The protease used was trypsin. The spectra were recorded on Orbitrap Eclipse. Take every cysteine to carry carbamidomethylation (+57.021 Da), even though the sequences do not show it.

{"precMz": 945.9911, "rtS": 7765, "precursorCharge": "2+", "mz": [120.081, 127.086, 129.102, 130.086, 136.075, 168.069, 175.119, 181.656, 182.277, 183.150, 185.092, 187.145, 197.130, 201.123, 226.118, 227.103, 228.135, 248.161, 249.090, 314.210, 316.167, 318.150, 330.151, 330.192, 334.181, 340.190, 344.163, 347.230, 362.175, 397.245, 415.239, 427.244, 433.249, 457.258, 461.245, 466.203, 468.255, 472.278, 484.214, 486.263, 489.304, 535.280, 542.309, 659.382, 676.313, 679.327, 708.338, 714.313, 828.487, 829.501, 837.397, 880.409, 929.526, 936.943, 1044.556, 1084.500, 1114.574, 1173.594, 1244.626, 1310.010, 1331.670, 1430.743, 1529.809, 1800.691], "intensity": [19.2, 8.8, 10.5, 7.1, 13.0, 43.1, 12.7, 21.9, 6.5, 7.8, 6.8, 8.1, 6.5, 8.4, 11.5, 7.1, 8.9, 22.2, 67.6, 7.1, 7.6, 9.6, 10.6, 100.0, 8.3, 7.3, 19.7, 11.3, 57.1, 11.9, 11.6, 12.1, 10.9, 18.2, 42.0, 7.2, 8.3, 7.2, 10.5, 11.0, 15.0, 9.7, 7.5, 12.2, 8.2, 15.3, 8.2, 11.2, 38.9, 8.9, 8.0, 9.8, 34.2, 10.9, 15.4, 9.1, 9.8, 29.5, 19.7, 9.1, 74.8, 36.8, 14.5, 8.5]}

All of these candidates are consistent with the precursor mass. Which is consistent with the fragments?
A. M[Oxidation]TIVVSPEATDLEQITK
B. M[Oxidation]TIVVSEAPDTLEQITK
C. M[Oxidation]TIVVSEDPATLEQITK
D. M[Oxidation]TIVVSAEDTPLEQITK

Answer: D
The b and y ions that match come to 9 for A, 10 for B, 9 for C and 13 for D.

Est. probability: 0.99
Ion assignments: 248.161 is y2, 489.304 is y4, 828.487 is y7, 929.526 is y8, 1044.556 is y9, 1173.594 is y10, 1244.626 is y11, 1331.670 is y12, 1430.743 is y13, 1529.809 is y14, 249.090 is b2, 362.175 is b3, 461.245 is b4, 129.102 is y1-18, 130.086 is y1-17, 472.278 is y4-17, 185.092 is b2-64, 344.163 is b3-18, 397.245 is b4-64, 334.181 is a3, 433.249 is a4, 314.210 is int. TIV, 340.190 is int. PLE